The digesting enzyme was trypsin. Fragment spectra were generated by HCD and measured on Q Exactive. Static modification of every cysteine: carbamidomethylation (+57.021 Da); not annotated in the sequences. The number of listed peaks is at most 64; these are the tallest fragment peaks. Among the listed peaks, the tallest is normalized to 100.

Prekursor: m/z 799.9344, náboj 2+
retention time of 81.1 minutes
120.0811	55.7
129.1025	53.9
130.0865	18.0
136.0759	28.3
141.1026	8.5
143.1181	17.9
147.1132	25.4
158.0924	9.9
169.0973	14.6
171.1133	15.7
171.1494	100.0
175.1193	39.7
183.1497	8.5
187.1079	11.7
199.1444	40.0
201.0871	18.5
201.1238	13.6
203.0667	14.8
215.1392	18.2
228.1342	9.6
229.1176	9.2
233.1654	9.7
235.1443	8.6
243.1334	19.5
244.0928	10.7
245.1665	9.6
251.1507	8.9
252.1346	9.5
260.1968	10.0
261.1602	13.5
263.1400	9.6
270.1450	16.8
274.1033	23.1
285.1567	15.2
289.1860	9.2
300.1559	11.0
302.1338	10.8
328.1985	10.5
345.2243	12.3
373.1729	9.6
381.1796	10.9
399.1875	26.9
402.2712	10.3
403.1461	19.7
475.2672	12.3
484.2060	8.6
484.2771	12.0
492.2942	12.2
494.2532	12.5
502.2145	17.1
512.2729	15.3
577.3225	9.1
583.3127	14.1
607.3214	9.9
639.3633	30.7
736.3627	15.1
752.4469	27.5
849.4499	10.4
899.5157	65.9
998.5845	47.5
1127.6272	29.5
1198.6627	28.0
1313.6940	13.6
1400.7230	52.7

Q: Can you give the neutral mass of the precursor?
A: The m/z less the proton mass (1.00728), all multiplied by 2, is 1597.854 Da.

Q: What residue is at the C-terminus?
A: Arginine [R].

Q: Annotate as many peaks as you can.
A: 171.15 a2; 899.52 y7; 120.08 imm. F; 1400.72 y12; 998.58 y8; 199.14 b2; 175.12 y1; 639.36 y5; 1127.63 y9; 1198.66 y10; 752.45 y6; 274.10 int SDA; 403.15 int SDAE; 201.09 int AE; 143.12 int GI-CO; 171.11 int GI; 203.07 int SD; 169.10 int VS-H2O; 201.12 int EV-CO; 1313.69 y11; 261.16 int FI; 475.27 y4-NH3; 345.22 y3; 492.29 y4; 187.11 int VS; 300.16 int AEV; 302.13 int VSD; 328.20 y3-NH3; 158.09 y1-NH3; 233.17 int FI-CO; 373.17 int VSDA; 229.12 int EV

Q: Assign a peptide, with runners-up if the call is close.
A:
  VVSDAEVFIFFGIR (confidence 0.99)

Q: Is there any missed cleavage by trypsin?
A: No, none.

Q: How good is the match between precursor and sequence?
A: Theoretical m/z 799.9325; mass error +2.4 ppm.